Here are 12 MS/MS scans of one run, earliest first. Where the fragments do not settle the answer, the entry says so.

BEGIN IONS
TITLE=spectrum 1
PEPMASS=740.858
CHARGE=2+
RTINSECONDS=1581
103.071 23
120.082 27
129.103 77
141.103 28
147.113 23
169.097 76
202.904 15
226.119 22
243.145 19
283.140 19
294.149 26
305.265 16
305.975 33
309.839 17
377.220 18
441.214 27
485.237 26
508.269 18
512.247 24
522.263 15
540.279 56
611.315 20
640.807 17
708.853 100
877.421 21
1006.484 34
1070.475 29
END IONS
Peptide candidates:
  [Delta:H(2)C(2)]-AANKEATQEAFM[Oxidation]K - fairly confident
Taxon: Homo sapiens
Precursor neutral mass: 1479.701 Da
Residues whose order the peaks leave open: A1-A2, T7-E9
Ion assignments:
120.082	Imm-F
129.103	y1-H2O
141.103	a2
147.113	y1
169.097	b2
243.145	NK internal
283.140	b3
294.149	y2
377.220	y3-CH4SO
441.214	y3
485.237	b9^2
512.247	y4
522.263	b5-H2O
540.279	b5
611.315	b6
1006.484	y9-CH4SO
1070.475	y9

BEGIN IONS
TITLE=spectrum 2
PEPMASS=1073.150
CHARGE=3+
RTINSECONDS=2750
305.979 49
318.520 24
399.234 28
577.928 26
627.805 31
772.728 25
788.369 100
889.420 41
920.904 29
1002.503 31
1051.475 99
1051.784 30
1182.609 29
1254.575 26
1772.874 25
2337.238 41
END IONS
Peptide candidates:
  ESDRPVAVTM[Oxidation]C[Carbamidomethyl]IGPEGDMHDITPGEC[Carbamidomethyl]AVR with an M+2 precursor - tentative
Precursor neutral mass: 3216.428 Da (M+2 peak)
Ion assignments:
627.805	y11^2
788.369	y7
889.420	y8
920.904	y17^2
1002.503	y9
1254.575	y11

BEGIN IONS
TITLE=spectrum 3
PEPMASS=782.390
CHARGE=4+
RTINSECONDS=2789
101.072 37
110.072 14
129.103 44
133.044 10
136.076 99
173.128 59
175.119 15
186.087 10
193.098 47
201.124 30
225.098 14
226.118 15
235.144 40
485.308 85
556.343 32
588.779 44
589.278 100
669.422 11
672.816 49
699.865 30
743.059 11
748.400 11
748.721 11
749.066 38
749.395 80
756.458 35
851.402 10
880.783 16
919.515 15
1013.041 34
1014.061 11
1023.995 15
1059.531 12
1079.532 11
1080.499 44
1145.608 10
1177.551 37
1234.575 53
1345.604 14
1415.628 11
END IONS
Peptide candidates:
  YVSHGATGKGNDQVRFELSC[Carbamidomethyl]YSLAPQIK with an M+1 precursor - tentative
Precursor neutral mass: 3125.531 Da (M+1 peak)
Ion assignments:
101.072	Imm-Q
110.072	Imm-H
129.103	y1-H2O
133.044	Imm-C(cam)
136.076	Imm-Y
235.144	a2
485.308	y4
556.343	y5
669.422	y6
756.458	y7
919.515	y8
1023.995	b19^2
1079.532	y9

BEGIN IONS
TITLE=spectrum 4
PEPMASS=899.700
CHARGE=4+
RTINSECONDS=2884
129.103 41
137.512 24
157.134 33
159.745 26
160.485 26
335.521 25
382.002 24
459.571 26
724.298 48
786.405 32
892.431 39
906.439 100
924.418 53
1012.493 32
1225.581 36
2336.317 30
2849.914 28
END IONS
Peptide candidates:
  IAEDDGKPRPAFSNALEPDFKATSITVTGSGSC[Carbamidomethyl]R with an M+1 precursor - tentative
Precursor neutral mass: 3594.771 Da (M+1 peak)
Ion assignments:
157.134	a2
724.298	y7
786.405	y15^2
892.431	y17^2
906.439	b17^2
924.418	y9
1012.493	b19^2
1225.581	y12

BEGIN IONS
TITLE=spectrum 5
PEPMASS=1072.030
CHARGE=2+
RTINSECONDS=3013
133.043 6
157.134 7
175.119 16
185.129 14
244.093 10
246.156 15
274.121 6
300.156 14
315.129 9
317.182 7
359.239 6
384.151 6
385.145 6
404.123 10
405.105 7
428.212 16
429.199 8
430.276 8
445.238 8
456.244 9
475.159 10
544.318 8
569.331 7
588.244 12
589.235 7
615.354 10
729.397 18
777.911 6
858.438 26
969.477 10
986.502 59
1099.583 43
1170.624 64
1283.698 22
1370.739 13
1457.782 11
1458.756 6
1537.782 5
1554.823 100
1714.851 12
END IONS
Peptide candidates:
  IADQC[Carbamidomethyl]PSSLAIQENANALAR with an M+1 precursor - fairly confident
Taxon: Homo sapiens
Precursor neutral mass: 2142.045 Da (M+1 peak)
Residues whose order the peaks leave open: I1-A2
Ion assignments:
133.043	Imm-C(cam)
157.134	a2
175.119	y1
185.129	b2
244.093	DQ internal
246.156	y2
300.156	b3
315.129	ADQ internal
359.239	y3
404.123	DQC[Carbamidomethyl] internal
428.212	b4
430.276	y4
456.244	PSSLA internal
475.159	ADQC[Carbamidomethyl] internal
544.318	y5
569.331	PSSLAI internal
588.244	b5
615.354	y6
729.397	y7
777.911	y15^2
858.438	y8
969.477	y9-NH3
986.502	y9
1099.583	y10
1170.624	y11
1283.698	y12
1370.739	y13
1457.782	y14
1537.782	y15-NH3
1554.823	y15
1714.851	y16

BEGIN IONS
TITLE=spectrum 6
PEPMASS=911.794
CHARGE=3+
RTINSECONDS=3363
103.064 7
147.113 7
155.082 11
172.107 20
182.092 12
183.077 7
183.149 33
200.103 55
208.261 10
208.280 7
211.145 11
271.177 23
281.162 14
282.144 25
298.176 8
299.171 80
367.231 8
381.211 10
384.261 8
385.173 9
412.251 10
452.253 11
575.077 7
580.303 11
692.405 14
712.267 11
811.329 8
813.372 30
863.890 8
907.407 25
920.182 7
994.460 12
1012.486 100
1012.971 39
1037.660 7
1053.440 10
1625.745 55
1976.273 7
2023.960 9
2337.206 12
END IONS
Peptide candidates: unidentified
Precursor neutral mass: 2732.360 Da

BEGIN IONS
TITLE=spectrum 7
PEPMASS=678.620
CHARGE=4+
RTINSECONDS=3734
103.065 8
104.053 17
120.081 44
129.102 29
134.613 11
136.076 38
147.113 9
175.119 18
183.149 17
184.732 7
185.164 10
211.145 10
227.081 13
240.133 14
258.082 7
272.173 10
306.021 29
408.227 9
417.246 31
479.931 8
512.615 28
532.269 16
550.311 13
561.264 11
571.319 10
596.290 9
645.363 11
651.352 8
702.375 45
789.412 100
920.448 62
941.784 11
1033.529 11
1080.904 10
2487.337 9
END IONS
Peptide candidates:
  IPAANILGHENKGVYVLMSGLDLER with an M+2 precursor - leaning
Precursor neutral mass: 2710.451 Da (M+2 peak)
Ion assignments:
104.053	Imm-M
136.076	Imm-Y
175.119	y1
183.149	a2
211.145	b2
240.133	PAA internal
417.246	y3
532.269	y4
645.363	y5
702.375	y6
789.412	y7
920.448	y8
1033.529	y9

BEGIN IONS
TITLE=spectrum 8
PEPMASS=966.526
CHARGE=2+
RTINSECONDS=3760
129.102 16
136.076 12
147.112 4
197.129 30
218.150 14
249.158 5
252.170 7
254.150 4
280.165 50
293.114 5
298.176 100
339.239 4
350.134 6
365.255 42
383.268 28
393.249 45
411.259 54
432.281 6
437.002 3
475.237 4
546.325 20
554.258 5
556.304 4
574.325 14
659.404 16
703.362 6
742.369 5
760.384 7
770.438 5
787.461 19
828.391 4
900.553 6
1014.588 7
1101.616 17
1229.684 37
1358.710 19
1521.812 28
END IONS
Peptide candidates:
  [Delta:H(2)C(2)]-IGTIYEGASNIQLNTIAK - fairly confident
Taxon: Homo sapiens
Precursor neutral mass: 1931.037 Da
Residues whose order the peaks leave open: I1-G2, T15-I16
Ion assignments:
129.102	y1-H2O
136.076	Imm-Y
147.112	y1
197.129	b2
218.150	y2
280.165	b3-H2O
293.114	YE internal
298.176	b3
350.134	YEG internal
383.268	a4
393.249	b4-H2O
411.259	b4
432.281	y4
546.325	y5
556.304	b5-H2O
574.325	b5
659.404	y6
703.362	b6
742.369	b7-H2O
760.384	b7
770.438	y7-NH3
787.461	y7
900.553	y8
1014.588	y9
1101.616	y10
1229.684	y12
1358.710	y13
1521.812	y14

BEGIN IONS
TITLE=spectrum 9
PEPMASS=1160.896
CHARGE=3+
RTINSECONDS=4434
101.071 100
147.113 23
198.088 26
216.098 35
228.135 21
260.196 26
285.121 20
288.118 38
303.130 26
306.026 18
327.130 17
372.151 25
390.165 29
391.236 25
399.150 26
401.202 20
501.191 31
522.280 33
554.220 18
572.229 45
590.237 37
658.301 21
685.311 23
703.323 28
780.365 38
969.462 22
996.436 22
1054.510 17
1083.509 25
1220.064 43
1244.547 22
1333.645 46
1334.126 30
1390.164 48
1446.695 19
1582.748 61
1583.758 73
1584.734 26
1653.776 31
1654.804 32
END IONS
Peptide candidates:
  SSQSEALLNITNN[Deamidated]GIHFAPLQTFTDEEMMIK - tentative
  SSQSEALLNITNNGIHFAPLQTFTDEEMMIK with an M+1 precursor - doubtful
  SSQSEALLN[Deamidated]ITNNGIHFAPLQTFTDEEMMIK - doubtful
  SSQSEALLNITN[Deamidated]NGIHFAPLQTFTDEEMMIK - doubtful
Taxon: Homo sapiens
Precursor neutral mass: 3479.666 Da
Ion assignments, assuming the first:
101.071	Imm-Q
147.113	y1
198.088	SQ-H2O internal
216.098	SQ internal
228.135	LN internal
260.196	y2
285.121	b3-H2O
288.118	SEA internal
303.130	b3
372.151	b4-H2O
390.165	b4
391.236	y3
401.202	SEAL internal
501.191	b5-H2O
522.280	y4
572.229	b6-H2O
590.237	b6
685.311	b7-H2O
703.323	b7
780.365	y6
969.462	y16^2
996.436	y8
1054.510	y18^2
1244.547	y10
1582.748	y13
1583.758	y13 iso1
1653.776	y14

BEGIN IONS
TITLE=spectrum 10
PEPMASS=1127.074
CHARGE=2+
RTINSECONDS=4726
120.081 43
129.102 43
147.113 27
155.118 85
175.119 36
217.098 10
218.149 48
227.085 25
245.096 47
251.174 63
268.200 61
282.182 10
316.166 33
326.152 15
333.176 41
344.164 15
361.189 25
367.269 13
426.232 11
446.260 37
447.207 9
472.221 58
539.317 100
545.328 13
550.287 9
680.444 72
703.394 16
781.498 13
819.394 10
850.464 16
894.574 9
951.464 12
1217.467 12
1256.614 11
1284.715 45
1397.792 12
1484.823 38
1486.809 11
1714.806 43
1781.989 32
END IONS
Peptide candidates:
  [Delta:H(2)C(2)]-IKVGDPAEDFGTFFSAVIDAK - leaning
Precursor neutral mass: 2252.133 Da
Ion assignments:
120.081	Imm-F
129.102	y1-H2O
147.113	y1
218.149	y2
251.174	b2-NH3
268.200	b2
333.176	y3
367.269	b3
446.260	y4
539.317	b5
545.328	y5
703.394	y7
819.394	b15^2
850.464	y8
1256.614	b12

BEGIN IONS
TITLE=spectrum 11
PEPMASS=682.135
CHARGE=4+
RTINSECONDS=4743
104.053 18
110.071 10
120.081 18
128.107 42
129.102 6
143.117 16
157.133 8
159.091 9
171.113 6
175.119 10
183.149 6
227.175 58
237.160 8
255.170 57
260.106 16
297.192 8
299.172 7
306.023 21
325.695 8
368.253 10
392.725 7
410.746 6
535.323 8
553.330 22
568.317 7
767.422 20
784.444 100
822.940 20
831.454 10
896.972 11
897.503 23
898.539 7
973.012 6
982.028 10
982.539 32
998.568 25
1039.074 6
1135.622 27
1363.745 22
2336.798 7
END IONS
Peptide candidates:
  [Acetyl]-LVLAGGPLGLMQAVLDHTIPYLHVR - leaning
Precursor neutral mass: 2724.511 Da
Ion assignments:
104.053	Imm-M
110.071	Imm-H
128.107	a1
143.117	LG-CO internal
171.113	LG internal
175.119	y1
227.175	a2
237.160	b2-H2O
255.170	b2
260.106	MQ internal
299.172	QAV internal
368.253	b3
392.725	y6^2
535.323	b6-H2O
553.330	b6
568.317	y9^2
767.422	y13^2
784.444	y6
822.940	y14-NH3^2
831.454	y14^2
896.972	y15^2
973.012	y17-H2O^2
982.028	y17^2
998.568	y8
1135.622	y9
1363.745	y11

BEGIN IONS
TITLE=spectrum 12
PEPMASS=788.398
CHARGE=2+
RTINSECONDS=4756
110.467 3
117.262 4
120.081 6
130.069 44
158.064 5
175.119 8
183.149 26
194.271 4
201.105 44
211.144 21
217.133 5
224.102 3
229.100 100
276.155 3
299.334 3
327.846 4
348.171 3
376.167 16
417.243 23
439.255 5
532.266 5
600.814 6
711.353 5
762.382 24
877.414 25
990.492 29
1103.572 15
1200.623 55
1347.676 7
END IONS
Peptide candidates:
  [Delta:H(2)C(2)]-MAFPLLDMVDLER - fairly confident
Taxon: Homo sapiens
Precursor neutral mass: 1574.781 Da
Residues whose order the peaks leave open: M8-V9, L11-E12
Ion assignments:
120.081	Imm-F
130.069	a1
158.064	b1
175.119	y1
183.149	PL-CO internal
201.105	a2
211.144	PL internal
229.100	b2
348.171	a3
376.167	b3
417.243	y3
439.255	PLLD internal
532.266	y4
600.814	y10^2
762.382	y6
877.414	y7
990.492	y8
1103.572	y9
1200.623	y10
1347.676	y11

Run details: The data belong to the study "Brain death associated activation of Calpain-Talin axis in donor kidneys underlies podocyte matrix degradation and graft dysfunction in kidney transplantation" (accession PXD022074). Source organism: Homo sapiens. Proteolysis: trypsin. The mass spectrometer was Q Exactive HF.